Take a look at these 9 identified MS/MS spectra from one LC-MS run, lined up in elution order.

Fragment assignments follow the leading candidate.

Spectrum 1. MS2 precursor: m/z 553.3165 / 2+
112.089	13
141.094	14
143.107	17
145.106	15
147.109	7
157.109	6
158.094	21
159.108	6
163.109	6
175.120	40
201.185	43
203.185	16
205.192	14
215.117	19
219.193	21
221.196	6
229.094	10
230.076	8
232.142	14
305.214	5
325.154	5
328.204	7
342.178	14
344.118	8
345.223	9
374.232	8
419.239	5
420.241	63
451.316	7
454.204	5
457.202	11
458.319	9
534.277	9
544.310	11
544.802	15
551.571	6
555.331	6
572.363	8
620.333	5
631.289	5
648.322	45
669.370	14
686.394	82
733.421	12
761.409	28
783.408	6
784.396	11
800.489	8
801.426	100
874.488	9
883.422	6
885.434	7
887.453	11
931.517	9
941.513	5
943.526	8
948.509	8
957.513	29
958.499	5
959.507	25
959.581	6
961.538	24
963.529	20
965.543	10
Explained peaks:
* 175.120 = y1
* 232.142 = y2
* 345.223 = y3
* 686.394 = y6
* 420.241 = b1
* 534.277 = b2
* 648.322 = b3
* 761.409 = b4
* 874.488 = b5
* 931.517 = b6
* 157.109 = y1-H2O
* 158.094 = y1-NH3
* 215.117 = y2-NH3
* 328.204 = y3-NH3
* 555.331 = y5-NH3
* 669.370 = y6-NH3
* 631.289 = b3-NH3
* 620.333 = a3
* 544.310 = precursor-H2O++
* 544.802 = precursor-NH3++
* 229.094 = internal NN
* 342.178 = internal NNL
* 305.214 = whole tag
Best candidate: [iTRAQ8plex]-DNNLLGR
Reliability: secure
Lower-ranked matches: none
Mods: an iTRAQ 8-plex tag on the N-terminus
Elemental formula: C39[13C]7H80N15[15N]O15
Calculated mass: 1104.6194 Da

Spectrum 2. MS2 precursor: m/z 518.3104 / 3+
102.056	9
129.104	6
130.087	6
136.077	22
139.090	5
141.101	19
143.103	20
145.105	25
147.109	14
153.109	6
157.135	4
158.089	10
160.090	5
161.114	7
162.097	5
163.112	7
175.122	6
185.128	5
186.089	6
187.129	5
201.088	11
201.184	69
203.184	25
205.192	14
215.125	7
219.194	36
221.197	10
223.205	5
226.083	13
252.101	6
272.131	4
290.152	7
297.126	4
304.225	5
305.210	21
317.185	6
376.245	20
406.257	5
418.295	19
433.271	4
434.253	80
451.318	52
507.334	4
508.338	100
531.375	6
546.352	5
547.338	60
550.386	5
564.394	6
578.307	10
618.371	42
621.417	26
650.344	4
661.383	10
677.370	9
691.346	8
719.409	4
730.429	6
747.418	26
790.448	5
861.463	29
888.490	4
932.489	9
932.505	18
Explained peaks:
* 451.318 = y1
* 508.338 = y2
* 621.417 = y3
* 434.253 = b1
* 547.338 = b2
* 618.371 = b3
* 747.418 = b4
* 861.463 = b5
* 932.505 = b6
* 406.257 = a1
* 157.135 = internal IA-CO
* 185.128 = internal IA
* 186.089 = internal NA
* 201.088 = internal AE
* 102.056 = imm E
* 305.210 = whole tag
Best candidate: [iTRAQ8plex]-EIAENALGK[iTRAQ8plex]
Reliability: secure
Lower-ranked matches: none
Mods: an iTRAQ 8-plex tag on the N-terminus and an iTRAQ 8-plex tag on K9
Elemental formula: C54[13C]14H117N17[15N]2O21
Calculated mass: 1551.9082 Da
Species: Homo sapiens

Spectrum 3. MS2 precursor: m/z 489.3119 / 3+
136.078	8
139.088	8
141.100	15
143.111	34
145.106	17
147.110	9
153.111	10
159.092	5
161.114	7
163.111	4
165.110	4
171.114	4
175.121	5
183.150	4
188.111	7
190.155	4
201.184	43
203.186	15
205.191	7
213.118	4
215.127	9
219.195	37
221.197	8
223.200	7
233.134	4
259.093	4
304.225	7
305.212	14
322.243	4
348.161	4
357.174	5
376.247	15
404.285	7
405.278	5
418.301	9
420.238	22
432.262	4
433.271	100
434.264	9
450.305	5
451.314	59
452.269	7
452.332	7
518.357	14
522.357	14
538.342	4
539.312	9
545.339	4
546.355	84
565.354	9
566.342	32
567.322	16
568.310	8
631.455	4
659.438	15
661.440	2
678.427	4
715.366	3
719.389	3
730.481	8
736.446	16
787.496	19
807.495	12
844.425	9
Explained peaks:
* 451.314 = y1
* 566.342 = y2
* 736.446 = y4
* 807.495 = y5
* 433.271 = b1
* 546.355 = b2
* 659.438 = b3
* 730.481 = b4
* 787.496 = b5
* 452.269 = y6-NH3++
* 405.278 = a1
* 518.357 = a2
* 631.455 = a3
* 171.114 = internal GL
* 357.174 = internal AGLD
* 305.212 = whole tag
Best candidate: [iTRAQ8plex]-QLLAGLDK[iTRAQ8plex]
Reliability: secure
Lower-ranked matches: none
Mods: an iTRAQ 8-plex tag on the N-terminus and an iTRAQ 8-plex tag on K8
Elemental formula: C52[13C]14H116N16[15N]2O18
Calculated mass: 1464.9125 Da
Species: Homo sapiens

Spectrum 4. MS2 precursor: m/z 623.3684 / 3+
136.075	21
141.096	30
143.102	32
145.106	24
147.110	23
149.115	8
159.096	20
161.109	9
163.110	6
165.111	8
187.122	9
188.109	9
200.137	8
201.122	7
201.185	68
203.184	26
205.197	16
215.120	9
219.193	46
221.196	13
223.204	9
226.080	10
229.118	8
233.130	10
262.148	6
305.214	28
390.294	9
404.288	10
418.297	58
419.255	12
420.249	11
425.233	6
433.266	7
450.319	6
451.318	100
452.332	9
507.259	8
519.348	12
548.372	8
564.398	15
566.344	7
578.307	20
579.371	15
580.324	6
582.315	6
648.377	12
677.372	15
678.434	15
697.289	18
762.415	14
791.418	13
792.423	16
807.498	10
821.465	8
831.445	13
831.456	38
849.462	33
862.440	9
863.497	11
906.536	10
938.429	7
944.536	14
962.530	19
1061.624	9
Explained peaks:
* 451.318 = y1
* 564.398 = y2
* 678.434 = y3
* 807.498 = y4
* 418.297 = b1
* 519.348 = b2
* 648.377 = b3
* 762.415 = b4
* 849.462 = b5
* 962.530 = b6
* 1061.624 = b7
* 831.456 = b5-H2O
* 944.536 = b6-H2O
* 390.294 = a1
* 821.465 = a5
* 305.214 = whole tag
Best candidate: [iTRAQ8plex]-ITENSIVENLK[iTRAQ8plex]
Reliability: secure
Lower-ranked matches: none
Mods: an iTRAQ 8-plex tag on the N-terminus and an iTRAQ 8-plex tag on K11
Elemental formula: C68[13C]14H142N20[15N]2O26
Calculated mass: 1867.0876 Da
Species: Homo sapiens

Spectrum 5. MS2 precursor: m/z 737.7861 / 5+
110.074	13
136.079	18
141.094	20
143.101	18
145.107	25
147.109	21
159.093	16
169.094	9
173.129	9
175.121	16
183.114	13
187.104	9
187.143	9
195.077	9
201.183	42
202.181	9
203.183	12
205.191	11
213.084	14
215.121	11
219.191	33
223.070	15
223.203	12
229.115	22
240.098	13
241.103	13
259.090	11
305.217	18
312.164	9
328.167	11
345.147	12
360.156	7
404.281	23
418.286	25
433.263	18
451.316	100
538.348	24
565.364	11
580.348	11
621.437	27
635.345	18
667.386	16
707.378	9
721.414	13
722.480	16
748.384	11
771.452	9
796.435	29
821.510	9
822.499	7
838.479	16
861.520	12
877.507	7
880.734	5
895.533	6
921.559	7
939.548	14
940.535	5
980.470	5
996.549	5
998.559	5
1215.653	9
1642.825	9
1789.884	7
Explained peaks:
* 451.316 = y1
* 722.480 = y4
* 433.263 = b1
* 580.348 = b2
* 861.520 = b5
* 998.559 = b6
* 635.345 = b9++
* 748.384 = b11++
* 1642.825 = b12
* 1789.884 = b13
* 110.074 = imm H
Best candidate: [iTRAQ8plex]-QFAPIHAEAPEFM[Oxidation]EM[Oxidation]SVEQEILVTGIK[iTRAQ8plex]
Reliability: probable
Lower-ranked matches: none
Mods: an iTRAQ 8-plex tag on the N-terminus, oxidation on M13, oxidation on M15 and an iTRAQ 8-plex tag on K27
Elemental formula: C151[13C]14H262N38[15N]2O50S2
Calculated mass: 3683.9040 Da
Species: Homo sapiens

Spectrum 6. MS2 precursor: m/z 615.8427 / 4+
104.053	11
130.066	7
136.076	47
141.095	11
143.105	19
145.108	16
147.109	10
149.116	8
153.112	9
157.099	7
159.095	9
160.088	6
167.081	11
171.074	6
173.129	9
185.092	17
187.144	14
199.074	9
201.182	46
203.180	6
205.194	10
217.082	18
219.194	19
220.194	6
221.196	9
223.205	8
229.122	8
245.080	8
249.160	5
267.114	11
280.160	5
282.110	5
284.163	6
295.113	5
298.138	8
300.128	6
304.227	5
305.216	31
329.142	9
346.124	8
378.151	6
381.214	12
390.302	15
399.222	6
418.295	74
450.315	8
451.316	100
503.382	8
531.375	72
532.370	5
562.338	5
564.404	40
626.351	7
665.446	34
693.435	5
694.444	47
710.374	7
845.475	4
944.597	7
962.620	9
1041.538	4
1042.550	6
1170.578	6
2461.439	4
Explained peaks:
* 451.316 = y1
* 564.404 = y2
* 665.446 = y3
* 962.620 = y6
* 418.295 = b1
* 531.375 = b2
* 694.444 = b3
* 944.597 = y6-H2O
* 390.302 = a1
* 503.382 = a2
* 167.081 = internal PS-H2O
* 185.092 = internal PS
* 217.082 = internal TD
* 329.142 = internal VND
* 346.124 = internal TDE
* 399.222 = internal PSLT
* 104.053 = imm M
* 136.076 = imm Y
Best candidate: [iTRAQ8plex]-ILYMTDEVNDPSLTIK[iTRAQ8plex]
Reliability: probable
Lower-ranked matches: none
Mods: an iTRAQ 8-plex tag on the N-terminus and an iTRAQ 8-plex tag on K16
Elemental formula: C96[13C]14H182N24[15N]2O34S
Calculated mass: 2459.3443 Da
Species: Homo sapiens

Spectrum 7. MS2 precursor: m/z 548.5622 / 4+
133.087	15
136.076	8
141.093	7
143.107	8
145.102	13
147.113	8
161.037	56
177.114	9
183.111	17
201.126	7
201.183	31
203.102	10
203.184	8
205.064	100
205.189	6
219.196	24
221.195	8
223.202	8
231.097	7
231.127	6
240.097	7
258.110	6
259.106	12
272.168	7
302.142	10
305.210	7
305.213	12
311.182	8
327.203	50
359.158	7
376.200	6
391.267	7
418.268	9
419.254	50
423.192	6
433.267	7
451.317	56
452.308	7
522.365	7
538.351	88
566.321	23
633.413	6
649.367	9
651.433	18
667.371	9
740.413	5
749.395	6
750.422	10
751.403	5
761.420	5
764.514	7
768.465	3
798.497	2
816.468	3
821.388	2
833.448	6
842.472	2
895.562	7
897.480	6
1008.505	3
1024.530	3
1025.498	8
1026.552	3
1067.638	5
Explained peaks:
* 451.317 = y1
* 538.351 = y2
* 651.433 = y3
* 764.514 = y4
* 895.562 = y5
* 1067.638 = y7
* 419.254 = b1
* 566.321 = b2
* 667.371 = b3
* 649.367 = b3-H2O
* 359.158 = internal TEQ
* 305.210 = whole tag
Best candidate: [iTRAQ8plex]-NFTTEQVTAMLLSK[iTRAQ8plex]
Reliability: secure
Lower-ranked matches: none
Mods: an iTRAQ 8-plex tag on the N-terminus and an iTRAQ 8-plex tag on K14
Elemental formula: C83[13C]14H163N23[15N]2O29S
Calculated mass: 2190.2180 Da
Species: Homo sapiens

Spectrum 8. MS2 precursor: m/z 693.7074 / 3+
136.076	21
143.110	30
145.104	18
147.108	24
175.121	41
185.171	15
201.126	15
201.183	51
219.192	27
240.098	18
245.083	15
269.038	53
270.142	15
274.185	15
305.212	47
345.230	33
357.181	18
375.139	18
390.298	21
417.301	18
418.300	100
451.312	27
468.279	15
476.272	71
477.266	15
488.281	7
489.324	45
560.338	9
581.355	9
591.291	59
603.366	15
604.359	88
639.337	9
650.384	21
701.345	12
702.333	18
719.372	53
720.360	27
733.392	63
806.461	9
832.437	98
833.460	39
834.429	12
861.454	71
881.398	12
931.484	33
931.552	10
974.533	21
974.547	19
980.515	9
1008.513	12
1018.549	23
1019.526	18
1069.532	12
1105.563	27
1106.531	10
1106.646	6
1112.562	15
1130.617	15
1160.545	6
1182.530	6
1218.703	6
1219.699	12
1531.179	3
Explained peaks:
* 175.121 = y1
* 274.185 = y2
* 345.230 = y3
* 476.272 = y4
* 591.291 = y5
* 832.437 = y7
* 1018.549 = y9
* 1105.563 = y10
* 418.300 = b1
* 489.324 = b2
* 604.359 = b3
* 733.392 = b4
* 861.454 = b5
* 974.547 = b6
* 701.345 = y6-H2O
* 702.333 = y6-NH3
* 1130.617 = b8-H2O
* 390.298 = a1
* 305.212 = whole tag
Best candidate: [iTRAQ8plex]-LADEQLSSVIQDMAVR
Reliability: secure
Lower-ranked matches: none
Mods: an iTRAQ 8-plex tag on the N-terminus
Elemental formula: C81[13C]7H151N24[15N]O30S
Calculated mass: 2078.0985 Da
Species: Homo sapiens

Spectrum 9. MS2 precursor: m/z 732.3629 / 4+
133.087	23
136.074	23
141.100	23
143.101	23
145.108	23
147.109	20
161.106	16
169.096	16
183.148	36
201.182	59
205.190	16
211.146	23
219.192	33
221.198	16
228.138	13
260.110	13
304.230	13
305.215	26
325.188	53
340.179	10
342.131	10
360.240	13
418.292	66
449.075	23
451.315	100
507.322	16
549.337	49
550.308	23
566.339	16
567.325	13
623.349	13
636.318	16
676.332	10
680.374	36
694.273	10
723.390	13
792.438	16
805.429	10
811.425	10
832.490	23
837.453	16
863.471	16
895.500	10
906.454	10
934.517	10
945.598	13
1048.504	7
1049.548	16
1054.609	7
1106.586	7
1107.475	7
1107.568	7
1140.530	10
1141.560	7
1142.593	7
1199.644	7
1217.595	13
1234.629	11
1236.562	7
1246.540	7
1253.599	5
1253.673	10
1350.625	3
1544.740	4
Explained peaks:
* 451.315 = y1
* 566.339 = y2
* 680.374 = y3
* 811.425 = y4
* 1107.475 = y6
* 418.292 = b1
* 549.337 = b2
* 723.390 = b4
* 837.453 = b5
* 1140.530 = b8
* 1253.599 = b9
* 1246.540 = y19-NH3++
* 906.454 = b6-H2O
Best candidate: [iTRAQ8plex]-LMSSNSTDLPLNIEC[Methylthio]FMNDK[iTRAQ8plex]
Reliability: probable
Lower-ranked matches: none
Mods: an iTRAQ 8-plex tag on the N-terminus, methylthio (MMTS) blocking on C15 and an iTRAQ 8-plex tag on K20
Elemental formula: C110[13C]14H204N30[15N]2O40S4
Calculated mass: 2925.4206 Da
Species: Homo sapiens

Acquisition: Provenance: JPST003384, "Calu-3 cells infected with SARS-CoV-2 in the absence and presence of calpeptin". Species sampled: Homo sapiens. Recorded for this sample: strain: Calu-3; material: cells. The digesting enzyme was trypsin. Which instrument? TripleTOF 5600.